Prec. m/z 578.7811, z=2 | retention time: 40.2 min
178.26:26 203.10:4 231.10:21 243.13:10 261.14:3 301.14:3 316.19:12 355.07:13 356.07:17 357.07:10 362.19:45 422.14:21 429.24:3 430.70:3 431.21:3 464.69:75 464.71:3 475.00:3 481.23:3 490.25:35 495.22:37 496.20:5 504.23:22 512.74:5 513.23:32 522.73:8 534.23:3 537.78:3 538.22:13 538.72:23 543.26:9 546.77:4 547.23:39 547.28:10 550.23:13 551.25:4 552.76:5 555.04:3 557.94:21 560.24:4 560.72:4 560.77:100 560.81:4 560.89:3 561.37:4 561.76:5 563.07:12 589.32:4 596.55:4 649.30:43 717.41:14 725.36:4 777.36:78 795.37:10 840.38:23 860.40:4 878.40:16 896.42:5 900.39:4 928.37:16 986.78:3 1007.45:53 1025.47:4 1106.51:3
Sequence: EYM(+15.99)KVQTEI
Confidence: 0.99
Mods: oxidation on M3
Mass error: -0.5 ppm
Explained intensity: 43%
Backbone bonds with an ion: 6 of 8
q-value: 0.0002
Protein's organism: Homo sapiens
Residues whose order the peaks leave open: E1-M3
Peak identities: 203.10 -> internal-TE-28; 231.10 -> internal-TE; 243.13 -> y2-18; 261.14 -> y2; 362.19 -> y3; 422.14 -> b3-18; 490.25 -> y4; 504.23 -> b8-18^2; 513.23 -> b8^2; 550.23 -> b4-18; 589.32 -> y5; 649.30 -> b5-18; 717.41 -> y6; 777.36 -> b6-18; 795.37 -> b6; 878.40 -> b7-18; 896.42 -> b7; 1007.45 -> b8-18; 1025.47 -> b8

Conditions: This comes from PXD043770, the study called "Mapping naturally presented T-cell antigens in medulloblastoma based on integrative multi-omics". Origin (species): Homo sapiens. The sample: material: brain tumor tissue; clinical group: medulloblastoma; extract: HLA class I immunoprecipitation (W6/32). Sample preparation did not include digestion with a protease. Instrument used: Orbitrap Fusion Lumos. Fragmentation used: CID.